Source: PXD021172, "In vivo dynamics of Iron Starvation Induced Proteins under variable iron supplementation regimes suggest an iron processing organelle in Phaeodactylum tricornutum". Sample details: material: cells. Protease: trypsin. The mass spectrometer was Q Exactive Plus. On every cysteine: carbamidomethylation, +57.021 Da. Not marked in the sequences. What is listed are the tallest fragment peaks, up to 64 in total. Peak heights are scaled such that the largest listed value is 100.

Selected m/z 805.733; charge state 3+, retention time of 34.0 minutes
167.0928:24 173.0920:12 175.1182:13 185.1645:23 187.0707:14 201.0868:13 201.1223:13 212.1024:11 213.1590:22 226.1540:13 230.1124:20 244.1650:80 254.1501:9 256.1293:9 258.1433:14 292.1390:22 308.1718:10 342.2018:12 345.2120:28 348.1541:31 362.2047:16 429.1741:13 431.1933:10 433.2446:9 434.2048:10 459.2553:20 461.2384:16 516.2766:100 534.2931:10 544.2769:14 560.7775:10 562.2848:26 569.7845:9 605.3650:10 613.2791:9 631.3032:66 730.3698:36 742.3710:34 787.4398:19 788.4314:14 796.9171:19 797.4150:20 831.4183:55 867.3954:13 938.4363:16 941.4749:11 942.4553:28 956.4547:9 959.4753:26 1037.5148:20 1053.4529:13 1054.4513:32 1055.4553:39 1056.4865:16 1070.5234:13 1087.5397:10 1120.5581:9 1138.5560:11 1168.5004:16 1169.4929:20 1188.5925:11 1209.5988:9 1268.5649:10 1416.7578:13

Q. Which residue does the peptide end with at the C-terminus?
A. Lysine (K)

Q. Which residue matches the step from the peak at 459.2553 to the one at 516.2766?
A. It works out to 57.0213, which fits glycine (G) (residue mass 57.0215).

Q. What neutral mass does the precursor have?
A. Subtract 1.00728 from the m/z and multiply the result by 3: 2414.177 Da.

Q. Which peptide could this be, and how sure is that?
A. {"EGLM(ox)TTVHAVTATQQTVDGPSQK": "99%"}

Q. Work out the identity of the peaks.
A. 173.0920 -> y3-NH3^2, 187.0707 -> b2, 201.1223 -> internal-TV, 212.1024 -> internal-TQ-H2O, 230.1124 -> internal-TQ, 258.1433 -> y2-NH3, 308.1718 -> internal-VHA, 362.2047 -> y3, 429.1741 -> b4-H2O, 434.2048 -> b8-H2O^2, 459.2553 -> y4, 516.2766 -> y5, 544.2769 -> y10^2, 569.7845 -> b11-H2O^2, 631.3032 -> y6, 730.3698 -> y7, 831.4183 -> y8, 867.3954 -> b8-H2O, 938.4363 -> b9-H2O, 941.4749 -> y9-H2O, 942.4553 -> y9-NH3, 956.4547 -> b9, 959.4753 -> y9, 1037.5148 -> b10-H2O, 1070.5234 -> y10-NH3, 1087.5397 -> y10, 1138.5560 -> b11-H2O, 1188.5925 -> y11, 1209.5988 -> b12-H2O

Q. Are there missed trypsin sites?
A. No site was missed.

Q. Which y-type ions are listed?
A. y3, y4, y5, y6, y7, y8, y9, y10 and y11.

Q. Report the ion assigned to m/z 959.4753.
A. Identity of m/z 959.4753: y9 - the last 9 residues (QTVDGPSQK), charge 1+.